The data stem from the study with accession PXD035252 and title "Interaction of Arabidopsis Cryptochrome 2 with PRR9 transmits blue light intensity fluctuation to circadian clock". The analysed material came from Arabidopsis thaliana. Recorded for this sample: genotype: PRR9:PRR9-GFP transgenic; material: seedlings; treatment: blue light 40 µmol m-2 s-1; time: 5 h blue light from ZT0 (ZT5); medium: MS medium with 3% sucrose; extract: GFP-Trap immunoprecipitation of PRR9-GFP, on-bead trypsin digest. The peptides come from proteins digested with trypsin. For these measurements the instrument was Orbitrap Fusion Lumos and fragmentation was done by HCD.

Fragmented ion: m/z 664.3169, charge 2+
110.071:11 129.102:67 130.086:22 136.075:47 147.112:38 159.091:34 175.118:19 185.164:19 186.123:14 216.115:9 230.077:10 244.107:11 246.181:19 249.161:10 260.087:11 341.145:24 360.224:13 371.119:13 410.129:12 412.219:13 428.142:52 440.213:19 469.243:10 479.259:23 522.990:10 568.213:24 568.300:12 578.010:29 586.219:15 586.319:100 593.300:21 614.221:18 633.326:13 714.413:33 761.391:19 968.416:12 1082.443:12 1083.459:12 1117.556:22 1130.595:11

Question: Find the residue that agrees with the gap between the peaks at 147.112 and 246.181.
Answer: Observed difference: 99.069. Matching residue: valine (V). Residue mass: 99.068.

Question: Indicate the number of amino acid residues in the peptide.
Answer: Length: 12 residues.

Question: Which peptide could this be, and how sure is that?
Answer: (pyro)-QGSDGWKPENVK [almost certain, 99%]

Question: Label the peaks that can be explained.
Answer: 129.102 y1-H2O, 130.086 y1-NH3, 147.112 y1, 159.091 W immonium, 216.115 int GW-CO, 244.107 int GW, 246.181 y2, 260.087 int GSD, 341.145 int PEN, 360.224 y3, 371.119 b4, 410.129 b5-H2O, 428.142 b5, 440.213 int PENV, 469.243 int KPEN, 479.259 y8++, 586.319 y5, 614.221 b6, 714.413 y6, 968.416 b9, 1082.443 b10

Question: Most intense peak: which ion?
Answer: m/z 586.319 is due to y5, that is, the last 5 residues (PENVK), charge 1+.

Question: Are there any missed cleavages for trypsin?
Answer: No, none.